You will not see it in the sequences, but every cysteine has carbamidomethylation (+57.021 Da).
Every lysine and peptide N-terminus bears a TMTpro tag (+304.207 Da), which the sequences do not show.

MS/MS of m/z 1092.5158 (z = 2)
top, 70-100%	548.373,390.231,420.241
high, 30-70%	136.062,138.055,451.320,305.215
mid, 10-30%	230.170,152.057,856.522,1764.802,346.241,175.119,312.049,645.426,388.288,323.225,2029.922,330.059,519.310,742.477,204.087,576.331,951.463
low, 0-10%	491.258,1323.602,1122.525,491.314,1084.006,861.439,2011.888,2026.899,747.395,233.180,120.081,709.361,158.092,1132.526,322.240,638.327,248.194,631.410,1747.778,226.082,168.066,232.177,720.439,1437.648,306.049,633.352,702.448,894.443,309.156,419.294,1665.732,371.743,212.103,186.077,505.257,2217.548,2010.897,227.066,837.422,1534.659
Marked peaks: 175.119 -> y1 +R, 491.258 -> y4 +SQT, 638.327 -> y5 +F, 709.361 -> y6 +A, 837.422 -> y8 +GA, 894.443 -> y9 +G, 951.463 -> y10 +G, 1122.525 -> y12 +GN, 1323.602 -> y15 +GGS, 1437.648 -> y16 +N, 1665.732 -> y19 +GGN, 1764.802 -> y20 +V, 420.241 -> b1 +D, 519.310 -> b2 +V, 576.331 -> b3 +G, 633.352 -> b4 +G, 747.395 -> b5 +N, 861.439 -> b6 +N, 158.092 -> y1-NH3, 1534.659 -> y17-NH3, 1747.778 -> y20-NH3, 491.314 -> a2, 1084.006 -> prec-NH3(2+), 120.081 -> imm. F, 305.215 -> intact tag
Sequence: DVGGNNGGSGNGGGAAFSQTR
ID confidence: 0.90
Elemental formula: C81[13C]7H139N29[15N]2O34
Mass error: -4.8 ppm
Matched intensity: 31%
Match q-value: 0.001
From protein: Transcription factor Sp1 (Sp1, O89090)
Position in protein: 20-40
Neutral mass: 2183.017 Da
Residues the ladder does not order: G7-S9, G10-N11, G14-A15, S18-T20

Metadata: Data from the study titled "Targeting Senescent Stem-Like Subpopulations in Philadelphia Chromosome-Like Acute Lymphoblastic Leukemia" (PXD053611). Organism(s): Mus musculus. Experimental condition: run type: fraction series; material: leukemia cells from xenograft; health: CRLF2-rearranged Ph-like B-cell acute lymphoblastic leukemia; treatment: ruxolitinib in vivo; extract: TiO2 phosphopeptide enrichment; mixed channels: ruxolitinib 0, 3, 7, 28, 56 days in two xenograft models; fraction: 14. Proteins were proteolysed with trypsin. Fragmentation by HCD; spectra measured on Q Exactive HF.